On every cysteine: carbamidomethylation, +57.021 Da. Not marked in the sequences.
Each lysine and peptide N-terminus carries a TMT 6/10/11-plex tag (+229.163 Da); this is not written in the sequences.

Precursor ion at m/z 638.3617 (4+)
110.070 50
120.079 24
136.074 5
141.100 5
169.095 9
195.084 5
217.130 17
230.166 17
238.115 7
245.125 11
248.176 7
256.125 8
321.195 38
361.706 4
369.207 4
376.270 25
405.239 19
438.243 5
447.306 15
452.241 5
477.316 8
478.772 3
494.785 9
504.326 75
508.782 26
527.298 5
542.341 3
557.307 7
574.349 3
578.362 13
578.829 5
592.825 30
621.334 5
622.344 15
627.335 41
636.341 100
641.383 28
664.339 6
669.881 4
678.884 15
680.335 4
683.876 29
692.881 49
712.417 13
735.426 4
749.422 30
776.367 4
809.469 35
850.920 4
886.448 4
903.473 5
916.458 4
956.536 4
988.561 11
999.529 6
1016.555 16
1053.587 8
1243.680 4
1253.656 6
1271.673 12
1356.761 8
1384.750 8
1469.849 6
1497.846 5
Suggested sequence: SRPEGFLPASLLPFPAHGAK - very high
Modifications: only the fixed ones
Molecular formula: C114[13C]8H190N28[15N]2O29
Share of listed intensity explained: 87%
Bond coverage: 14 of 19
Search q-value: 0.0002
From protein: SH3 domain-containing kinase-binding protein 1 (Sh3kbp1, Q8R550)
Species: Mus musculus
Measured neutral mass: 2549.418 Da
Fragment annotation:
636.34: b10^2
504.33: y3
110.07: immonium H
692.88: b11^2
627.34: b10-H2O^2
321.20: y4^2
809.47: y6
592.83: b9^2
749.42: b12^2
683.88: b11-H2O^2
641.38: y4
508.78: b7^2
376.27: y1
120.08: immonium F
405.24: y6^2
230.17: intact tag
217.13: PF-CO internal
1016.56: b7
447.31: y2
712.42: y5
1271.67: b10
988.56: a7
245.13: PF internal
169.10: PA internal
1356.76: a11
1053.59: y8
1384.75: b11
256.13: PAS internal
557.31: b8^2
238.12: PAS-H2O internal
1469.85: a12
999.53: b7-NH3
1253.66: b10-H2O
195.08: HG internal
141.10: PA-CO internal
903.47: b6
1497.85: b12
527.30: y8^2
452.24: b6^2
369.21: LPAS internal
1243.68: a10
956.54: y7
886.45: b6-NH3
478.77: y7^2

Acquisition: Material from Mus musculus was analysed. Enzyme: trypsin. Which instrument and fragmentation? Orbitrap Exploris 240 and HCD.